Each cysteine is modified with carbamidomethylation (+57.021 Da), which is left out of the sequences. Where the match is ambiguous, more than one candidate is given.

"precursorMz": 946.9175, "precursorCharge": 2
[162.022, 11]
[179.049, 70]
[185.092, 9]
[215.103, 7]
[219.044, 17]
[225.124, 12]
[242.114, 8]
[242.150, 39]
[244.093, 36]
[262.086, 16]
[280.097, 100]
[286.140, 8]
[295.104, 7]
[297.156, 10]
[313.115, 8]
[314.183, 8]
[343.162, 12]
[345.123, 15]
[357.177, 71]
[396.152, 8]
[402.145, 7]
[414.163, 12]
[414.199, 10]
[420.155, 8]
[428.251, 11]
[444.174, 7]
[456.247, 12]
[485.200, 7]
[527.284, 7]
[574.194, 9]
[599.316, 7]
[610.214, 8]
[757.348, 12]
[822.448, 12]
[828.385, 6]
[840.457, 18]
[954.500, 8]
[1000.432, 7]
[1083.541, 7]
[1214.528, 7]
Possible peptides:
  IQDVANKANEEAGDGTTC (confidence 99%)
Modified residues: only the fixed ones | Calculated mass: 1891.8218 Da | Bonds covered: 10 of 17 | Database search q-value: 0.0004 | From protein: Chaperonin homolog Hsp-60, mitochondrial (hsp-60, P50140) | Location: 89-106 | Measured neutral mass: 1891.820 Da
Annotation: 179.049 y1, 215.103 DV internal, 225.124 b2-NH3, 242.150 b2, 244.093 QD internal, 262.086 y2-H2O, 280.097 y2, 286.140 DVA internal, 314.183 ANK internal, 343.162 QDV internal, 357.177 b3, 414.199 QDVA internal, 420.155 y4-H2O, 428.251 a4, 444.174 ANEE internal, 456.247 b4, 527.284 b5, 610.214 y6, 822.448 b8-H2O, 840.457 b8, 954.500 b9, 1083.541 b10

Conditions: Source species: Caenorhabditis elegans. Digestion: chymotrypsin.